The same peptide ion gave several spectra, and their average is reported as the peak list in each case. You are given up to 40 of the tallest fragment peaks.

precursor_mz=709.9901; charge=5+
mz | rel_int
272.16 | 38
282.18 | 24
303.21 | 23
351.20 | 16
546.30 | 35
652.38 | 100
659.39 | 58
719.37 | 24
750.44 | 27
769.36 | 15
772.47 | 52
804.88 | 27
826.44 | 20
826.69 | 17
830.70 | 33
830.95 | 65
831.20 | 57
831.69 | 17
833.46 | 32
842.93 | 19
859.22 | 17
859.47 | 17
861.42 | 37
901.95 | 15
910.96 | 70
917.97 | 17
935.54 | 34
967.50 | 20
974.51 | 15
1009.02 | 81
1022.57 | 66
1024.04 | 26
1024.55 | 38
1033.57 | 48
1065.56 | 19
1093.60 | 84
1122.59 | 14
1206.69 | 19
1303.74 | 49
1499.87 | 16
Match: LIEEEALKENTQEVHAIVPVPIASYLLNEKR, probability 90%
Molecular formula: C159H261N41O50 | Matched intensity: 51% | Bond coverage: 12 of 30 | Stretches of unproven order: L1-A16, P19-V20, N28-E29, K30-R31
Peak annotations: 303.21 -> y2 | 546.30 -> y4 | 659.39 -> y5 | 772.47 -> y6 | 935.54 -> y7 | 1022.57 -> y8 | 1093.60 -> y9 | 1206.69 -> y10 | 1303.74 -> y11 | 652.38 -> y11^2 | 1499.87 -> y13 | 750.44 -> y13^2 | 917.97 -> b16^2 | 974.51 -> b17^2 | 1024.04 -> b18^2 | 272.16 -> int(IAS) | 282.18 -> int(PIA) | 1024.55 -> b18^2 isotope

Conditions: The origin of the sample is Escherichia coli. Which fragmentation method? HCD.